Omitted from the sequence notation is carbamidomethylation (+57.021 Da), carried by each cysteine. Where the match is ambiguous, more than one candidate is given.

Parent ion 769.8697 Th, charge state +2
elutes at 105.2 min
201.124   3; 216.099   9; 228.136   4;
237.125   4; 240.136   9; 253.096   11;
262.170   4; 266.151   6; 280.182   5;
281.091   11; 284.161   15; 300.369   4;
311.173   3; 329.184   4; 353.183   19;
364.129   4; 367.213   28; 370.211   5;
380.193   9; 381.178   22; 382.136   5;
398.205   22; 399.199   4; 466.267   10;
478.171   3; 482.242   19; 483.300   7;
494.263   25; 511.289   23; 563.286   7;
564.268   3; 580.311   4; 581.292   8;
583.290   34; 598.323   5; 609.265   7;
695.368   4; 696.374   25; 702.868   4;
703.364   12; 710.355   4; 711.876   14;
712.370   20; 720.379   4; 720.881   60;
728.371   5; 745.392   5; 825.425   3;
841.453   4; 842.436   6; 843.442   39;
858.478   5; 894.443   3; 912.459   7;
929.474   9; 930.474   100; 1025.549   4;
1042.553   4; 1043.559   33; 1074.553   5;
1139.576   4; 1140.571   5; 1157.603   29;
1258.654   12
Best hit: S[+79.9663]LTNLSFLTDSEK[+4.0251]
Probability: 0.99
Precursor mass error: +2.2 ppm
Backbone bonds with an ion: 10 of 12
Protein: Neuron navigator 1 (NAV1, Q8NEY1)
Organism: Homo sapiens
Residues whose order the peaks leave open: S1-L2, E12-K13
Peak identities:
ion	m/z
y2+	280.18
y3+	367.21
y4+	482.24
y5+	583.29
y6+	696.37
y7+	843.44
y8+	930.47
y9+	1043.56
y10+	1157.60
y11+	1258.65
b2+	281.09
b3+	382.14
b5+	609.27
y2-H2O+	262.17
y7-H2O+	825.43
y8-H2O+	912.46
y9-H2O+	1025.55
y10-NH3+	1140.57
b3-H3PO4+	284.16
b3-H2O+	364.13
b4-H3PO4+	398.21
b4-H2O+	478.17
b5-H3PO4+	511.29
b6-H3PO4+	598.32
b7-H3PO4+	745.39
b8-H3PO4+	858.48
b10-H3PO4+	1074.55
a2+	253.10
precursor-H3PO4++	720.88
int LS	201.12
int TN	216.10
int NL	228.14
int LTN-H2O	311.17
int LTN	329.18

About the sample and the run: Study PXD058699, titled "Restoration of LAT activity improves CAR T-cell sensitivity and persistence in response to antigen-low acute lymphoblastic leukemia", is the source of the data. Species: Homo sapiens. Conditions of this sample: strain: Jurkat (CD22BBz CAR clone) co-incubated with NALM6; material: cells; time: 15 min co-incubation; extract: phosphopeptides (TiO2 and Fe-NTA enrichment); fraction: high pH fraction 11. The peptides come from proteins digested with trypsin. Mass spectrometer: Q Exactive HF-X. Fragmentation method: HCD.